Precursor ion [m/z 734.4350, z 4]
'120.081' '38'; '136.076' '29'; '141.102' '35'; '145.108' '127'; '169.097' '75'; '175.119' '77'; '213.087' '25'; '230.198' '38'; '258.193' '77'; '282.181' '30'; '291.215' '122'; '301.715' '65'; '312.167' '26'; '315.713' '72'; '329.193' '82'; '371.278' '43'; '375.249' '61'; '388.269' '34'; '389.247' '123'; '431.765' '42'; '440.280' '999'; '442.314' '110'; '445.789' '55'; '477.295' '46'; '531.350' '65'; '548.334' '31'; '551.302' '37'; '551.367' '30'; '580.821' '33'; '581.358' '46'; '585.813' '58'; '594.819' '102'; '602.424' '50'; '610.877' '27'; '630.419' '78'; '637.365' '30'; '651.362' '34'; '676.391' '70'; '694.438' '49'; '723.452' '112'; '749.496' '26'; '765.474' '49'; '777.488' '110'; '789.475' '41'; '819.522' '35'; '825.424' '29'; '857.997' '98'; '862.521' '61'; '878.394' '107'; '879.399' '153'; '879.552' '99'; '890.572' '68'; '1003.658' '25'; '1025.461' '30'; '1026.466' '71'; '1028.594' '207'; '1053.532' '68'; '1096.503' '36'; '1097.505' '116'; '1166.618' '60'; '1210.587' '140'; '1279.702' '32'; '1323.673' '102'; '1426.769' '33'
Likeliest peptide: (+144.10)-K(+144.10)NVFIIGATNRPDIIDPAILRPGR
Probability: 0.90
Close rivals: none found
PTMs: an iTRAQ 4-plex tag on the N-terminus and an iTRAQ 4-plex tag on K1; Elemental formula: C127[13C]6H224N38[15N]2O34; Monoisotopic mass: 2933.7171 Da; Bond coverage: 9 of 23; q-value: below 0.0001; From protein: Transitional endoplasmic reticulum ATPase (Vcp, Q01853); Residues: 615-638; Taxon: Mus musculus
Marked peaks:
120.081: imm(F)
141.102: int PA-CO
145.108: intact tag
169.097: int PA
175.119: y1
213.087: int PD
282.181: int PAI
312.167: y3-NH3
315.713: b3++
329.193: y3
389.247: b4++
431.765: y8-NH3++
440.280: y8++
445.789: b5++
531.350: b2
551.367: int PAILR
581.358: y5-NH3
602.424: a3
610.877: y11++
630.419: b3
694.438: y6-NH3
749.496: a4
765.474: y7-NH3
777.488: b4
857.997: b13++
862.521: y8-NH3
879.552: y8
890.572: b5
1003.658: b6
1028.594: b16++

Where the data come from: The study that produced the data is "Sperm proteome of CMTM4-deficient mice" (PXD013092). organism=Mus musculus. Experimental condition: material: sperm; itraq mix: Cmtm4 knockout and wild type. The digest was prepared with trypsin. Which instrument? Q Exactive.